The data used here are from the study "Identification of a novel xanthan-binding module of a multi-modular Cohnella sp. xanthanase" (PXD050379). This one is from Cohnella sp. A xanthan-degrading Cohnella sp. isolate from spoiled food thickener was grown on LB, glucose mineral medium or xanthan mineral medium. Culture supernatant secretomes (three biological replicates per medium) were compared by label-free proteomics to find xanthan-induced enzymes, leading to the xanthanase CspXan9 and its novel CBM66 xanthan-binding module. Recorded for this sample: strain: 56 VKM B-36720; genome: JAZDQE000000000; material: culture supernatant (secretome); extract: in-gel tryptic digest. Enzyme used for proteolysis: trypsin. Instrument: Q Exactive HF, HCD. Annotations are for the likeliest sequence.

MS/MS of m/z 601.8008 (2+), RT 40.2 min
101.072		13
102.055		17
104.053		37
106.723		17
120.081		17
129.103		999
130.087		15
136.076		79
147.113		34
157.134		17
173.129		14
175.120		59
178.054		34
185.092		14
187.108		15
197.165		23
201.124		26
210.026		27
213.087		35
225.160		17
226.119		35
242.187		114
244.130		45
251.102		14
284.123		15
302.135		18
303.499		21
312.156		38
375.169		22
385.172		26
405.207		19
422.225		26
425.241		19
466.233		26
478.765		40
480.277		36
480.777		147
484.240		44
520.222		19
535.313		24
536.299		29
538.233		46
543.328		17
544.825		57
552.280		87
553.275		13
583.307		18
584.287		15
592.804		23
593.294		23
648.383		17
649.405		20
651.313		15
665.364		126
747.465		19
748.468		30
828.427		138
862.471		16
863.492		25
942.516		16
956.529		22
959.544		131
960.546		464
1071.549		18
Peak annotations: 175.120 [y1 +R]; 405.207 [y3 +TE]; 552.280 [y4 +F]; 665.364 [y5 +I]; 828.427 [y6 +Y]; 956.529 [y7 +K]; 478.765 [y7++]; 1071.549 [y8 +D]; 375.169 [b3 +MDK]; 538.233 [b4 +Y]; 651.313 [b5 +I]; 520.222 [b4-H2O]; 593.294 [prec-NH3++]; 102.055 [E immonium]; 104.053 [M immonium]; 120.081 [F immonium]; 136.076 [Y immonium]
Proposed peptide: MDKYIFTER (prob. 99%)
Mods: none
Molecular formula: C54H83N13O16S
Theoretical neutral mass: 1201.5801 Da
Precursor mass error: +5.7 ppm
Intensity explained: 22%
Bond coverage: 7 of 8
Measured neutral mass: 1201.587 Da